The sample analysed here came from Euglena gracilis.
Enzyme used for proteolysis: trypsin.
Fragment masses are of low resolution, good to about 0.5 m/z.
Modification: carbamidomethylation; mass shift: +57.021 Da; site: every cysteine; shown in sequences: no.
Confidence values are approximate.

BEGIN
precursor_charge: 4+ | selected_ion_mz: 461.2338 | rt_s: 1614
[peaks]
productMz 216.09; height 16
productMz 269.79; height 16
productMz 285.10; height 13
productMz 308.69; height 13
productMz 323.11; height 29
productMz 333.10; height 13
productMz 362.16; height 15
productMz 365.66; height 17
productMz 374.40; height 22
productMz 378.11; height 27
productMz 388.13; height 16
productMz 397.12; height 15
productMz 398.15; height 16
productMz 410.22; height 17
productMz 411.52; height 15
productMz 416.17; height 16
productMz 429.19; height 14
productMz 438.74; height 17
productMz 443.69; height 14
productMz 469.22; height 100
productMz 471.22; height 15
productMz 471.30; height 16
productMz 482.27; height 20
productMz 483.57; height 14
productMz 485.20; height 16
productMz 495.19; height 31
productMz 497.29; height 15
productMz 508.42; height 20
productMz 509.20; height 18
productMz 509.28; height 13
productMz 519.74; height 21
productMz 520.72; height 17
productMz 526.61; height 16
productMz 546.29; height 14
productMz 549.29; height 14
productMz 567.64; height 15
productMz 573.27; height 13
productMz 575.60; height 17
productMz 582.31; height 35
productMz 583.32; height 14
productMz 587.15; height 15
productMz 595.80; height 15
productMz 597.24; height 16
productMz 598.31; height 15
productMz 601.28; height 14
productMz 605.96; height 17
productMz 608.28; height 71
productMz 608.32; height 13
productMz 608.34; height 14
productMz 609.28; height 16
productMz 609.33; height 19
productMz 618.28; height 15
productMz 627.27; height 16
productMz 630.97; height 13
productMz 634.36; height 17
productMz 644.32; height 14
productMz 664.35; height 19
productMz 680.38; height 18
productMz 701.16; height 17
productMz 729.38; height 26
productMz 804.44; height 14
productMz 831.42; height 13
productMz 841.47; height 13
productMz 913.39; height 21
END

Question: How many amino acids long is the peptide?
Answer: It has 16 residues.

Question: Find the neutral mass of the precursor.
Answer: Applying (m/z − 1.00728) × 4 yields 1840.906 Da.

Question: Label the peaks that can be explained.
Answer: 469.22 [y4+] | 582.31 [y5+ +L] | 729.38 [y6+ +F] | 497.29 [y8++ +YT] | 495.19 [b4+] | 608.28 [b5+ +L] | 630.97 [b11++] | 831.42 [b8-H2O+] | 583.32 [y5+ iso1]

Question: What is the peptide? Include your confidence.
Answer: VEEHLPSGYTFLGHQK
Conf.: 99%

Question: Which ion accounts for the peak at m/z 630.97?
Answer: The signal at m/z 630.97 is annotated b11++: the first 11 residues (VEEHLPSGYTF), charge 2+.

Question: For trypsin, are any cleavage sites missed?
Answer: No site was missed.

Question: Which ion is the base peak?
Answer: The ion observed at m/z 469.22 is y4+. It represents the last 4 residues (GHQK), charge 1+.